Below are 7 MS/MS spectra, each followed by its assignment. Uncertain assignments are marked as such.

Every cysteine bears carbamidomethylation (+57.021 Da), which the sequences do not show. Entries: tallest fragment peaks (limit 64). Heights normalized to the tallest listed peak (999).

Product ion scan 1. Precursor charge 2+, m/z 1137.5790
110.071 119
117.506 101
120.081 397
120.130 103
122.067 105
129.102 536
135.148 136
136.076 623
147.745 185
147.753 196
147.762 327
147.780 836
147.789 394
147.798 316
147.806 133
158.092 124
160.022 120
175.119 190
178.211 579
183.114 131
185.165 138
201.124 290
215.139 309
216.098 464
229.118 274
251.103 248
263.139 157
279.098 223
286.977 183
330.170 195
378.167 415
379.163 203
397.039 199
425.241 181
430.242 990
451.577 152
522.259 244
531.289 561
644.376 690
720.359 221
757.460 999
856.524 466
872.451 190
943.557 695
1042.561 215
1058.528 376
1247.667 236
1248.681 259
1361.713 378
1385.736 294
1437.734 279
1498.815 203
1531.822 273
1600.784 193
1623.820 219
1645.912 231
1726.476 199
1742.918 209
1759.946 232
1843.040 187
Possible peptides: not identified

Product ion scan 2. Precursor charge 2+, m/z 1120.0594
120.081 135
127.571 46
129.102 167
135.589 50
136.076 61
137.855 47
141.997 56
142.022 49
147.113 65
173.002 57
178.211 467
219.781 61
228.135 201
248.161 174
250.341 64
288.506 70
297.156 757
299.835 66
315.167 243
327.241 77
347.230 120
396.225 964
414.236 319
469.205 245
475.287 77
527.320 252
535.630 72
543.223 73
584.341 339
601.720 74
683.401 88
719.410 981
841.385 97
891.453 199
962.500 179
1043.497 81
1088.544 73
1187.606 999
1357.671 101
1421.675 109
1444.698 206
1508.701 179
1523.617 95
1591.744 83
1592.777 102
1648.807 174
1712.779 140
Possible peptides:
1. (ac)-AISVLGFSSM(ox)PQAGDPFQVTK at M+1 (prob. 99%)
PTMs: acetylation on the N-terminus and oxidation on M10
Formula: C100H156N24O32S
Peaks accounted for: y11 1187.606; y6 719.410; int. PQA 297.156; int. PQAGD 469.205; y14-CH4SO 1444.698; y8 891.453; y14 1508.701; y9 962.500; y2 248.161; y16-CH4SO 1648.807; y1-H2O 129.102; y16 1712.779; immonium F 120.081; y3 347.230; y13 1421.675; y13-CH4SO 1357.671; y4 475.287; y1 147.113

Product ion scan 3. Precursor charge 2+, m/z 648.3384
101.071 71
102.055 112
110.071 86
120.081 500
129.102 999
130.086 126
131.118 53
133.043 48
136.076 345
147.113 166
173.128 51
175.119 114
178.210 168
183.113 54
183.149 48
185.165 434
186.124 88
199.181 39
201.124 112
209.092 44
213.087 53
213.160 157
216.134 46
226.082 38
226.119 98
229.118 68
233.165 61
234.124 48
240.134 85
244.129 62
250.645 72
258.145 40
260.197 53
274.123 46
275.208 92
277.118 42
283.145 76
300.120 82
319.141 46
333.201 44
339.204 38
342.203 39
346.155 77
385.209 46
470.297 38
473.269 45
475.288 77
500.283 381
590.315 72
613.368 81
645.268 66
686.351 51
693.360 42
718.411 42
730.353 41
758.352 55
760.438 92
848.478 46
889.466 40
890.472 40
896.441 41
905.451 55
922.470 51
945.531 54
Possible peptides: none found

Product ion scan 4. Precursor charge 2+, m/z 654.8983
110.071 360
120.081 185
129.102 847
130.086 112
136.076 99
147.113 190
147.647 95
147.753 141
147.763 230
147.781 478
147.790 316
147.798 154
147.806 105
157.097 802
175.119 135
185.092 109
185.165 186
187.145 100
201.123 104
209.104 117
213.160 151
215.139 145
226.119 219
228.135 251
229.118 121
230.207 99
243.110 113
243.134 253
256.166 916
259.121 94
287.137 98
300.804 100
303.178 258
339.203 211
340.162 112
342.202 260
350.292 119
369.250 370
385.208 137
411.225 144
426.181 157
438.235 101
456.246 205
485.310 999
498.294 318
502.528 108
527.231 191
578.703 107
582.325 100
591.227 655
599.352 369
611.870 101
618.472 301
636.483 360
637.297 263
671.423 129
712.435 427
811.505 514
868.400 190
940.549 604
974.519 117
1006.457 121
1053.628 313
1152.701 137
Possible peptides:
1. (ac)-IVIEVLNPQLK at M+1 (prob. 90%)
PTMs: acetylation on the N-terminus
Formula: C61H106N14O17
Peaks accounted for: y4 485.310; y1-H2O 129.102; y8 940.549; y7 811.505; y6 712.435; y5 599.352; y9 1053.628; int. VIE 342.202; int. PQL 339.203; int. EVLN 456.246; y1 147.113; y10 1152.701; y1-NH3 130.086; int. NPQ 340.162; y5-NH3 582.325

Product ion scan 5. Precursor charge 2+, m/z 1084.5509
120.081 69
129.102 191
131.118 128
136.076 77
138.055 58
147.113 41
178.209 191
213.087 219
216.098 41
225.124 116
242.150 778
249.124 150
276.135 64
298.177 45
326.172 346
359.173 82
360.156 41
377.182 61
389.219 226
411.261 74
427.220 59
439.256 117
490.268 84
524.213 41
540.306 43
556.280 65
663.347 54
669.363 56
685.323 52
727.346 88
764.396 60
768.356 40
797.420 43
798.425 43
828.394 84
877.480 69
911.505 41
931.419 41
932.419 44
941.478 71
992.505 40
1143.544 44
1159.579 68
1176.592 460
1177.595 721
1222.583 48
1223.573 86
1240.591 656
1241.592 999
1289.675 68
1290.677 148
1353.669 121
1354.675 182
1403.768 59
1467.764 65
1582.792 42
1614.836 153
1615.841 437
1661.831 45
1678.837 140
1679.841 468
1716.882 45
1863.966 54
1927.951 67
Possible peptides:
1. IQFTPDLLPSDLTGNM(ox)VYK (prob. 99%)
PTMs: oxidation on M16
Formula: C98H154N22O31S
Peaks accounted for: y11 isotope 1241.592; b2 242.150; y11 1240.591; y11-CH4SO 1176.592; int. PDL 326.172; b3 389.219; y1-H2O 129.102; y12 isotope 1354.675; y15-CH4SO 1614.836; y15 1678.837; y12 1353.669; int. PDLL 439.256; b2-NH3 225.124; y6 727.346; y11-NH3 1223.573; b4 490.268; y7 828.394; int. QFT-H2O 359.173; immonium Y 136.076; int. LLPS 411.261; y8 941.478; y8-CH4SO 877.480; immonium F 120.081; y12-CH4SO 1289.675; y4 556.280; int. QFT 377.182; y7-CH4SO 764.396; int. TPDL 427.220; y6-CH4SO 663.347; b6-NH3 685.323; y11-H2O 1222.583; int. LPS 298.177; y10 1143.544; b7-H2O isotope 798.425; b7-H2O 797.420; int. NM(ox)VY 524.213; y1 147.113; y9-CH4SO 992.505

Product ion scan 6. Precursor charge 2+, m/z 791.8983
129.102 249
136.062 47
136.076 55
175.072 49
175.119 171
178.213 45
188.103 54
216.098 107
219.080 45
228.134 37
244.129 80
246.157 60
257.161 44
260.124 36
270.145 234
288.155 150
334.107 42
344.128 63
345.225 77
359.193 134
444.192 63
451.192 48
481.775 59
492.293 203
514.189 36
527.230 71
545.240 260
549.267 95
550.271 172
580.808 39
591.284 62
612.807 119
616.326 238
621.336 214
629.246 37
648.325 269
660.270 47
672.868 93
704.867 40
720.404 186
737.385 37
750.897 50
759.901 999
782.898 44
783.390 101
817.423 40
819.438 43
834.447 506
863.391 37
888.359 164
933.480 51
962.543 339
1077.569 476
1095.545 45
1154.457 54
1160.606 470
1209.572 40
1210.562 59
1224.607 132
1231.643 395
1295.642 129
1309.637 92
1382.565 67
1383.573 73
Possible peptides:
1. SSIAM(ox)DKNVEFAVR (prob. 99%)
PTMs: oxidation on M5
Formula: C67H111N19O23S
Peaks accounted for: parent-CH4SO++ 759.901; y7 834.447; y9 1077.569; y10-CH4SO 1160.606; y11-CH4SO 1231.643; y8 962.543; y11++ 648.325; y11-CH4SO++ 616.326; b3-H2O 270.145; y5 621.336; y4 492.293; y6 720.404; y1 175.119; b3 288.155; b4 359.193; y10 1224.607; y11 1295.642; y10++ 612.807; parent-NH3++ 783.390; int. DK 244.129; y3 345.225; y8++ 481.775; b2 175.072; int. AM(ox) 219.080; parent-H2O++ 782.898; y2-NH3 257.161; int. AM(ox)D 334.107; y7-NH3 817.423; y10-CH4SO++ 580.808; b8 863.391

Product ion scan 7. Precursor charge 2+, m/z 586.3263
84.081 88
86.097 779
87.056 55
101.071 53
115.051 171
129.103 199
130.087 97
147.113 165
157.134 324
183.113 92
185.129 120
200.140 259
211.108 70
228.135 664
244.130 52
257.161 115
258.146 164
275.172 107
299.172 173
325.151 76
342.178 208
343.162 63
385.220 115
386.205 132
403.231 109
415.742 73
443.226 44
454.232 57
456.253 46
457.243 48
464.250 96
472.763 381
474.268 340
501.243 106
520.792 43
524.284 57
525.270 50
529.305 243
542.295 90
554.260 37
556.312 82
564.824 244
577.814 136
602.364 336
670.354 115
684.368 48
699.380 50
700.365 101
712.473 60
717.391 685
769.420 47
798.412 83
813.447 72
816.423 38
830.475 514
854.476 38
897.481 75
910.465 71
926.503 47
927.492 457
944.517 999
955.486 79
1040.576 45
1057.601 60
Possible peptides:
1. (ac)-AINLDKAQQK at M+1 (prob. 90%)
PTMs: acetylation on the N-terminus
Formula: C50H87N15O17
Peaks accounted for: y8 944.517; immonium L/I 86.097; y6 717.391; int. IN 228.135; y7 830.475; y8-NH3 927.492; y8++ 472.763; y4 474.268; y5 602.364; int. KA 200.140; y9++ 529.305; y1-H2O 129.103; y1 147.113; y2-NH3 258.146; y3-NH3 386.205; y3-H2O 385.220; y2-H2O 257.161; y3 403.231; y2 275.172; y6-NH3 700.365; y1-NH3 130.087; y8-NH3++ 464.250; immonium K-NH3 84.081; y7++ 415.742; y7-NH3 813.447; int. NLD 343.162; y9 1057.601; immonium N 87.056; immonium Q 101.071; int. DK 244.130; y6-H2O 699.380; y4-NH3 457.243; y8-H2O 926.503; y4-H2O 456.253; y9-NH3 1040.576; int. DKAQ 443.226; y9-NH3++ 520.792

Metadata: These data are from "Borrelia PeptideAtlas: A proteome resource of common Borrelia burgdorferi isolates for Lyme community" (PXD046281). Taxonomy: Borreliella burgdorferi.